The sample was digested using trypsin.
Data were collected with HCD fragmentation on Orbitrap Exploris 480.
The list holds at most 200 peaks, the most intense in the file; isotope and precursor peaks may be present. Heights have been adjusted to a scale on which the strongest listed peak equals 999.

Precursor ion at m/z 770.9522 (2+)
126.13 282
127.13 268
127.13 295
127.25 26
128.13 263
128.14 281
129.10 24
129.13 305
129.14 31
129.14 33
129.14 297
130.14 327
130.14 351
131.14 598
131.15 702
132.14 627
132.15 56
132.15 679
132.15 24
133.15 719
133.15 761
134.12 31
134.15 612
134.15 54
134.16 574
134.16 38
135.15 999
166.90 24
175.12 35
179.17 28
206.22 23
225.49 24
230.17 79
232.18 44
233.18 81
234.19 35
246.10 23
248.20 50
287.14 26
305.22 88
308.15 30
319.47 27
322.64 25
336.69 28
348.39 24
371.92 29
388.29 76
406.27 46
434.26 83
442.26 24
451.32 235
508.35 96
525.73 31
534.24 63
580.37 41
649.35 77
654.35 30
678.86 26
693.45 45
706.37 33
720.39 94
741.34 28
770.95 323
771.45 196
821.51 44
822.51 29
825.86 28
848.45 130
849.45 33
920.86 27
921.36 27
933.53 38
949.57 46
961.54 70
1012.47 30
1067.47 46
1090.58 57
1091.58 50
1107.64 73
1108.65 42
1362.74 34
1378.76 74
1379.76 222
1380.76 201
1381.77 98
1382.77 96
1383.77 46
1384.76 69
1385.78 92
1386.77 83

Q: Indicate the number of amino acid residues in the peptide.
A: The peptide is 9 residues long.

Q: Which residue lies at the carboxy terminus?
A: Residue: lysine (K).

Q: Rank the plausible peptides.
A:
  [TMTpro]-EGTGAQLEK[TMTpro] - 99%

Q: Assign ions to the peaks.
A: 451.32 (y1) | 580.37 (y2) | 693.45 (y3) | 821.51 (y4) | 949.57 (y6) | 1107.64 (y8) | 434.26 (b1) | 649.35 (b4) | 720.39 (b5) | 848.45 (b6) | 961.54 (b7) | 1090.58 (b8) | 406.27 (a1) | 933.53 (a7) | 770.95 (parent^2) | 287.14 (int(GTGA)) | 305.22 (whole tag) | 126.13 (reporter) | 127.13 (reporter) | 127.13 (reporter) | 128.13 (reporter) | 128.14 (reporter) | 129.13 (reporter) | 129.14 (reporter) | 129.14 (reporter) | 129.14 (reporter) | 130.14 (reporter) | 130.14 (reporter) | 131.14 (reporter) | 131.15 (reporter) | 132.14 (reporter) | 132.15 (reporter) | 132.15 (reporter) | 132.15 (reporter) | 133.15 (reporter) | 133.15 (reporter) | 134.15 (reporter) | 134.15 (reporter) | 134.16 (reporter) | 134.16 (reporter) | 135.15 (reporter) | 771.45 (parent^2 13C) | 822.51 (y4 13C) | 849.45 (b6 13C) | 1091.58 (b8 13C) | 1108.65 (y8 13C)

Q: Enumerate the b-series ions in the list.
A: b1, b4, b5, b6, b7 and b8.

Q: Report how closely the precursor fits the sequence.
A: Referenced to the computed m/z of 770.9450, the error is +9.4 ppm.